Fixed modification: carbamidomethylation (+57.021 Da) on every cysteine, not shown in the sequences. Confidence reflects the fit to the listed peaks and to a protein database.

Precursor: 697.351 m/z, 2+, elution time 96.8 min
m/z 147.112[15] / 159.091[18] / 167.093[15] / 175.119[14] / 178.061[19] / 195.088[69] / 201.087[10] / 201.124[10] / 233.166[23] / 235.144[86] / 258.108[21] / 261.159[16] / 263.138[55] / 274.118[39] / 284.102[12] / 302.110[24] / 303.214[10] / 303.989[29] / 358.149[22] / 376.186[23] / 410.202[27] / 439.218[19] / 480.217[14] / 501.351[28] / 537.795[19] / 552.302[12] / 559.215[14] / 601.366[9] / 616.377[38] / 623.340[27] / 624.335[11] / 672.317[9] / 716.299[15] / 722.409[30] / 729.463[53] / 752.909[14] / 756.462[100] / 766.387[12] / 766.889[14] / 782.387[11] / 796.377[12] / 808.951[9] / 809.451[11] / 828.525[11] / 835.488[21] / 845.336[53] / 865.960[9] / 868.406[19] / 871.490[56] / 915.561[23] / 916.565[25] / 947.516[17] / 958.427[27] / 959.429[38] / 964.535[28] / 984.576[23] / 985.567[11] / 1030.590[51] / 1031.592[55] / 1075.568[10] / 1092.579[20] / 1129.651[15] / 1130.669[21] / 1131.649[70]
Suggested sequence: DWQEIVALYEK
ID confidence: near certain
PTMs: none; Formula: C65H96N14O20; Monoisotopic mass: 1392.6925 Da; Share of listed intensity explained: 20%; Cleavages seen: 8 of 10; From protein: CDK5 regulatory subunit associated protein 3 (CDK5RAP3, Q0VCV3); Protein positions: 96-106; Neutral mass: 1392.687 Da; Order taken from the database: D1-W2, Y9-E10
Assigned peaks:
147.112,y1
159.091,W immonium
274.118,a2
284.102,b2-H2O
302.110,b2
439.218,y3
537.795,y9-H2O^2+
552.302,y4
559.215,b4
623.340,y5
722.409,y6
835.488,y7
947.516,y8-NH3
964.535,y8
1075.568,y9-NH3
1092.579,y9
Probably mixed in: GHYTEGAELVDSVLDVVRK (3+, m/z 696.36): b2 195.088, y2 303.214, b3 358.149, y4 501.351, y5 616.377, b7 716.299, y6 729.463, y7 828.525, b8 845.336, y8 915.561, b9 958.427, y9 1030.590, y10 1129.651

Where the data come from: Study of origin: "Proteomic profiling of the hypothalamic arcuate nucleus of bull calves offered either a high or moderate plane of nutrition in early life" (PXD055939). The sample was taken from Bos taurus. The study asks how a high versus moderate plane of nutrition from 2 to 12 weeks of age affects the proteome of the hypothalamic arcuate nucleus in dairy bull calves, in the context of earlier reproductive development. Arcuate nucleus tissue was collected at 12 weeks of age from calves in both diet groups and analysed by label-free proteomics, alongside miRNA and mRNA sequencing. Sample details: material: hypothalamic arcuate nucleus. Enzyme: trypsin. The mass spectrometer used was Q Exactive HF, with HCD as the fragmentation method.